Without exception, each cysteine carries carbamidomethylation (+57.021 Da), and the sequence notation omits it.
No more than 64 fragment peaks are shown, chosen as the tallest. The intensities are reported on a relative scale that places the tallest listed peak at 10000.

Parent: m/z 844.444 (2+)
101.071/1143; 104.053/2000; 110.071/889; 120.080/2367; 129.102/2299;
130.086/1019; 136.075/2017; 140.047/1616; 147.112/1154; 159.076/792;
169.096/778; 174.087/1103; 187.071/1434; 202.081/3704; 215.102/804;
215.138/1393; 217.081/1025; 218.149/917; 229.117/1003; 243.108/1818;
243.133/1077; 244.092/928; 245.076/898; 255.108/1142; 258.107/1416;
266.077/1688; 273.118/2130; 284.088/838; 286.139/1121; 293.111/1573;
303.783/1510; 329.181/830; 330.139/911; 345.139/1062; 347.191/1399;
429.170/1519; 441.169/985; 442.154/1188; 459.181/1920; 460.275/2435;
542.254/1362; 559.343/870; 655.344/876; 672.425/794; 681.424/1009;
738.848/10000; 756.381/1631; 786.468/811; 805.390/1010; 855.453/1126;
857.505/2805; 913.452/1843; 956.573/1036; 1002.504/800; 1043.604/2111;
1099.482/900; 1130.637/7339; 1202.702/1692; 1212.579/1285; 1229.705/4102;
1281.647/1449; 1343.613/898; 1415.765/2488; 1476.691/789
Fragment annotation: 147.112 -> y1 +K, 218.149 -> y2 +A, 347.191 -> y3 +E, 460.275 -> y4 +I, 559.343 -> y5 +V, 672.425 -> y6 +L, 786.468 -> y7 +N, 857.505 -> y8 +A, 956.573 -> y9 +V, 1043.604 -> y10 +S, 1130.637 -> y11 +S, 1229.705 -> y12 +V, 1415.765 -> y14 +GE, 202.081 -> b2 +NS, 273.118 -> b3 +A, 330.139 -> b4 +G, 459.181 -> b5 +E, 129.102 -> y1-18, 130.086 -> y1-17, 329.181 -> y3-18, 255.108 -> b3-18, 441.169 -> b5-18, 442.154 -> b5-17, 174.087 -> a2, 159.076 -> internal SA, 187.071 -> internal GE, 215.138 -> internal IE-28, 229.117 -> internal EV, 243.133 -> internal IE, 258.107 -> internal AGE, 286.139 -> internal GEV, 345.139 -> internal SAGE
Best candidate: NSAGEVSSVANLVIEAK, 0.99
Molecular formula: C71H122N20O27 | Monoisotopic mass: 1686.8788 Da | Matched intensity: 52% | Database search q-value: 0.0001 | Source protein: Titin-like isoform X3 (LOC116288075, A0A6P8HDK5)

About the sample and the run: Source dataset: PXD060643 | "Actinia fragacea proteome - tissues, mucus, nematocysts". Organism of origin: Actinia fragacea. Recorded for this sample: extract: SDT buffer protein extract, trypsin digest. Digested with trypsin. Which instrument and fragmentation? Q Exactive HF and HCD.